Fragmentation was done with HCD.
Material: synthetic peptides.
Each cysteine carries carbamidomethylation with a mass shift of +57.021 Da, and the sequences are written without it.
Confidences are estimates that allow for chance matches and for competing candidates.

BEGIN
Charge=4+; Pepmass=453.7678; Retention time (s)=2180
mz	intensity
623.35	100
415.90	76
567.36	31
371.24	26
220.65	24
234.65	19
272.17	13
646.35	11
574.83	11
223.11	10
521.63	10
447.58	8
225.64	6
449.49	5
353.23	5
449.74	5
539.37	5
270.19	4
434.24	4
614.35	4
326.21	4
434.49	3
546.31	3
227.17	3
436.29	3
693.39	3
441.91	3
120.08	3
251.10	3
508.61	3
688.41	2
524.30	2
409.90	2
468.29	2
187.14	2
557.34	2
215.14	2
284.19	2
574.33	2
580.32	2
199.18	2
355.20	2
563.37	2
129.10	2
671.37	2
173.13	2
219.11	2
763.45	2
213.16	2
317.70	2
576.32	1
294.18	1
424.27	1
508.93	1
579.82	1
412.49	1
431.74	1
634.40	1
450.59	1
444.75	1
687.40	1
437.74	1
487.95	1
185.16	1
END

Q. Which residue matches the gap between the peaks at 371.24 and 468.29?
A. Measured gap 97.05 versus residue mass 97.05: a match to proline (P).

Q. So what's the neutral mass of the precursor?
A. The neutral mass is 1811.042 Da, from (m/z − 1.00728) × 4.

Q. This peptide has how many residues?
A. The peptide is 16 residues long.

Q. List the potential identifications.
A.
1. RLTPVPGSLQEAFIKR (very high)

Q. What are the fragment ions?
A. y11^2 (623.35), y11^3 (415.90), b5 (567.36), b3 (371.24), b4^2 (234.65), y10^2 (574.83), b4-H2O^2 (225.64), b3-H2O (353.23), a5 (539.37), y11-H2O^2 (614.35), y9^2 (546.31), Imm-F (120.08), b4 (468.29), internal LT-CO (187.14), internal LT (215.14), b5^2 (284.19), internal PGSL (355.20), y4 (563.37), internal AF (219.11), y6 (763.45), y5^2 (317.70), internal PVP (294.18), y5 (634.40), y7-NH3^2 (437.74)

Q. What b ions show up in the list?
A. b3, b4 and b5.